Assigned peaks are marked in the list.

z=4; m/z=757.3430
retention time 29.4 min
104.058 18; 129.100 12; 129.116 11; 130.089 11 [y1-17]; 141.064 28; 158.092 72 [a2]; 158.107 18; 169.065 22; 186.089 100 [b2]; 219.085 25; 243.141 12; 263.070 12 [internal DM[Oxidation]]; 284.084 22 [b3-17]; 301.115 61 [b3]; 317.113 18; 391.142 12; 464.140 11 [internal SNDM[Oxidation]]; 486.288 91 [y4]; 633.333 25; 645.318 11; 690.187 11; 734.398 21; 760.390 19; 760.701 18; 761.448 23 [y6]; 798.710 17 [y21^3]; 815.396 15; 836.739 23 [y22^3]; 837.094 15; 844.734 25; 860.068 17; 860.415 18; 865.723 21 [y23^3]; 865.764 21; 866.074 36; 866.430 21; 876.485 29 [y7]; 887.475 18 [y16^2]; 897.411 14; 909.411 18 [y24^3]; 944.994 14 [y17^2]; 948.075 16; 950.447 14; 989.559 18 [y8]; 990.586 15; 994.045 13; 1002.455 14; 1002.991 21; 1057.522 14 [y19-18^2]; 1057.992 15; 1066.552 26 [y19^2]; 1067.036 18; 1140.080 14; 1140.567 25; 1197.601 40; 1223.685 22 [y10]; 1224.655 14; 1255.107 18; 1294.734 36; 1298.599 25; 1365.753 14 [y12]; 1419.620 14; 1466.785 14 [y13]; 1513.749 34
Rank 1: NADMSNDM[Oxidation]QDDAVHTAAYALDKFPLEK (0.75); alternatively NADM[Oxidation]SNDMQDDAVHTAAYALDKFPLEK (0.20)
The peaks do not settle the modification site.
From protein: Dynein light chain type 1 (X801_00839, A0A1S8X928) | Position in protein: 10-36 | Observed mass: 3025.343 Da

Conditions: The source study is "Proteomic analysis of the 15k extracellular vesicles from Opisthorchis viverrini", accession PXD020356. Biological source: Opisthorchis viverrini. Conditions of this sample: material: extracellular vesicles pelleting at 15,000 g (microvesicles); extract: EV cargo (luminal) proteins. The protein sample was treated with trypsin for digestion. Measured on TripleTOF 6600.